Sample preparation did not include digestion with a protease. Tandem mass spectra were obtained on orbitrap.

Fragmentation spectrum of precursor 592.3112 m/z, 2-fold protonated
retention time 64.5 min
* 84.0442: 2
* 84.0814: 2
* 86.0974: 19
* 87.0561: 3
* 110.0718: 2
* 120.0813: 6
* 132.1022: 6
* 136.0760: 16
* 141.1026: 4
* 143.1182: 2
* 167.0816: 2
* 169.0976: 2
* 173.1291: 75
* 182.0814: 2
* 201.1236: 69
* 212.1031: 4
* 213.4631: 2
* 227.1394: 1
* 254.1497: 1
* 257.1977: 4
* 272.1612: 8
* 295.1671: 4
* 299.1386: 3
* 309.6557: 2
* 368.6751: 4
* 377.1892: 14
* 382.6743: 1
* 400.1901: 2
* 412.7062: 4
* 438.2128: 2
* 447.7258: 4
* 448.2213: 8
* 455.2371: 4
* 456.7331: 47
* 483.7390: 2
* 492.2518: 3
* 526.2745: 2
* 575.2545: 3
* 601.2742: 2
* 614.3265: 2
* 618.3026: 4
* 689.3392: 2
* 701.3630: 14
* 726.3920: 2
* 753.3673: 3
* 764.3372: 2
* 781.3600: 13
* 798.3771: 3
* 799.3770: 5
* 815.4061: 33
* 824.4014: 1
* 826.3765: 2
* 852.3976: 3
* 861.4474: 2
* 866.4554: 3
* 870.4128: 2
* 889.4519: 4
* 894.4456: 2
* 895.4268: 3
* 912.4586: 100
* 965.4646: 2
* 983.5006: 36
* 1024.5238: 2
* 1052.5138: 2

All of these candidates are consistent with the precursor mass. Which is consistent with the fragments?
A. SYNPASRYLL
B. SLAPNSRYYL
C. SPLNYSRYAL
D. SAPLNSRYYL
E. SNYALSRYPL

B fits best.

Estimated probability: 99%
Identified fragments: 86.10: L/I immonium, 87.06: N immonium, 132.10: y1, 136.08: Y immonium, 141.10: int. AP-CO, 169.10: int. AP, 173.13: a2, 201.12: b2, 212.10: int. PN, 254.15: b3-H2O, 272.16: b3, 295.17: y2, 447.73: y7-H2O 2+, 448.22: y7-NH3 2+, 455.24: int. PNSR, 456.73: y7 2+, 483.74: y8-NH3 2+, 492.25: y8 2+, 614.33: y4, 618.30: int. PNSRY, 701.36: y5, 726.39: b7, 781.36: int. PNSRYY, 798.38: y6-NH3, 815.41: y6, 889.45: b8, 894.45: y7-H2O, 895.43: y7-NH3, 912.46: y7, 983.50: y8, 1024.52: a9, 1052.51: b9